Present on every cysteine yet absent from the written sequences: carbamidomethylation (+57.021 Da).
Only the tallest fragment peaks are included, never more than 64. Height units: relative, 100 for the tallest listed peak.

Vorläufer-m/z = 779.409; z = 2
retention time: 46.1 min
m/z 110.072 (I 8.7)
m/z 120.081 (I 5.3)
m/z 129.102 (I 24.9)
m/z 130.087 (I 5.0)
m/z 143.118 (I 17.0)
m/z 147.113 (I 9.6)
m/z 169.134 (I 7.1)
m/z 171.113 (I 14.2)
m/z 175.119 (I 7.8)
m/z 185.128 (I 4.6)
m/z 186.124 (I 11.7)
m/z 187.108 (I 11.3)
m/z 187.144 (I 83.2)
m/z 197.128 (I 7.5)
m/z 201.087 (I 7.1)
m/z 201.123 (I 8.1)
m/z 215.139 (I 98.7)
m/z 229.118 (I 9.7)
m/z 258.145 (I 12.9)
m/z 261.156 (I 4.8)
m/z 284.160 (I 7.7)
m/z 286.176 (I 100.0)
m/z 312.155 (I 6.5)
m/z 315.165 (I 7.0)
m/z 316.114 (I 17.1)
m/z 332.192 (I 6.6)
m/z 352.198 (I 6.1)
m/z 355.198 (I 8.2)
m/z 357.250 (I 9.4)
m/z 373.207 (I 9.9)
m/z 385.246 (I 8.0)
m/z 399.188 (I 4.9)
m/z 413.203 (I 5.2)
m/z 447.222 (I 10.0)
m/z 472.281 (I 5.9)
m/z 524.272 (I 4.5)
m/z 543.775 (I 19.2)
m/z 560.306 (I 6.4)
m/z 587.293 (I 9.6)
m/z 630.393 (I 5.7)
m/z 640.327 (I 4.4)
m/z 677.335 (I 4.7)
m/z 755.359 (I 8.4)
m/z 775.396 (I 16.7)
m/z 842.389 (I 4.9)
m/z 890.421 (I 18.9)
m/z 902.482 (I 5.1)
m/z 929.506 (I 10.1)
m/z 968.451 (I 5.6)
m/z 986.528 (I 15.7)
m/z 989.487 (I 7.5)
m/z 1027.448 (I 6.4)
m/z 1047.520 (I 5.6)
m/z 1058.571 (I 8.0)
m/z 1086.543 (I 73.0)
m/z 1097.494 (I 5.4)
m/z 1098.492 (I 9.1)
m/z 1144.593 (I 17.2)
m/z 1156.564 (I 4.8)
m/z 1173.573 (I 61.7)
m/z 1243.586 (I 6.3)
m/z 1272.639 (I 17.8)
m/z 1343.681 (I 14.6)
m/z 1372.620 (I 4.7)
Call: TLAVSPVDSQLDANK
Certainty: 99%
Other candidates: none
Molecular formula: C66H112N18O25
Calculated monoisotopic mass: 1556.8046 Da
Marked peaks:
m/z 110.072 (I 8.7) = ?
m/z 120.081 (I 5.3) = ?
m/z 129.102 (I 24.9) = y1-H2O
m/z 130.087 (I 5.0) = y1-NH3
m/z 143.118 (I 17.0) = int AV-CO
m/z 147.113 (I 9.6) = y1
m/z 169.134 (I 7.1) = ?
m/z 171.113 (I 14.2) = int AV
m/z 175.119 (I 7.8) = ?
m/z 185.128 (I 4.6) = int LA
m/z 186.124 (I 11.7) = ?
m/z 187.108 (I 11.3) = int VS
m/z 187.144 (I 83.2) = a2
m/z 197.128 (I 7.5) = b2-H2O
m/z 201.087 (I 7.1) = ?
m/z 201.123 (I 8.1) = int LD-CO
m/z 215.139 (I 98.7) = b2
m/z 229.118 (I 9.7) = int LD
m/z 258.145 (I 12.9) = int AVS
m/z 261.156 (I 4.8) = y2
m/z 284.160 (I 7.7) = int VSP
m/z 286.176 (I 100.0) = b3
m/z 312.155 (I 6.5) = int PVD
m/z 315.165 (I 7.0) = y3-NH3
m/z 316.114 (I 17.1) = ?
m/z 332.192 (I 6.6) = y3
m/z 352.198 (I 6.1) = ?
m/z 355.198 (I 8.2) = int AVSP
m/z 357.250 (I 9.4) = a4
m/z 373.207 (I 9.9) = ?
m/z 385.246 (I 8.0) = b4
m/z 399.188 (I 4.9) = int SPVD
m/z 413.203 (I 5.2) = ?
m/z 447.222 (I 10.0) = y4
m/z 472.281 (I 5.9) = b5
m/z 524.272 (I 4.5) = ?
m/z 543.775 (I 19.2) = y10^2
m/z 560.306 (I 6.4) = y5
m/z 587.293 (I 9.6) = y11^2
m/z 630.393 (I 5.7) = ?
m/z 640.327 (I 4.4) = int PVDSQL
m/z 677.335 (I 4.7) = ?
m/z 755.359 (I 8.4) = ?
m/z 775.396 (I 16.7) = y7
m/z 842.389 (I 4.9) = ?
m/z 890.421 (I 18.9) = y8
m/z 902.482 (I 5.1) = ?
m/z 929.506 (I 10.1) = ?
m/z 968.451 (I 5.6) = ?
m/z 986.528 (I 15.7) = ?
m/z 989.487 (I 7.5) = y9
m/z 1027.448 (I 6.4) = ?
m/z 1047.520 (I 5.6) = ?
m/z 1058.571 (I 8.0) = ?
m/z 1086.543 (I 73.0) = y10
m/z 1097.494 (I 5.4) = ?
m/z 1098.492 (I 9.1) = ?
m/z 1144.593 (I 17.2) = ?
m/z 1156.564 (I 4.8) = ?
m/z 1173.573 (I 61.7) = y11
m/z 1243.586 (I 6.3) = ?
m/z 1272.639 (I 17.8) = y12
m/z 1343.681 (I 14.6) = y13
m/z 1372.620 (I 4.7) = ?

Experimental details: Sample origin: Myxococcus xanthus DK 1622. The study asks how PilY1 and four minor pilins contribute to type IVa pilus extension in Myxococcus xanthus. Label-free proteomics was used on whole-cell extracts of cells grown on CTT agar and on pull-downs of tagged PilY1.3 or PilW3 against tagged GFP controls, to find interaction partners within the pilus machine. Sample conditions: strain: DK1622 derivative. Proteolysis: trypsin. Instrument of acquisition: Q Exactive.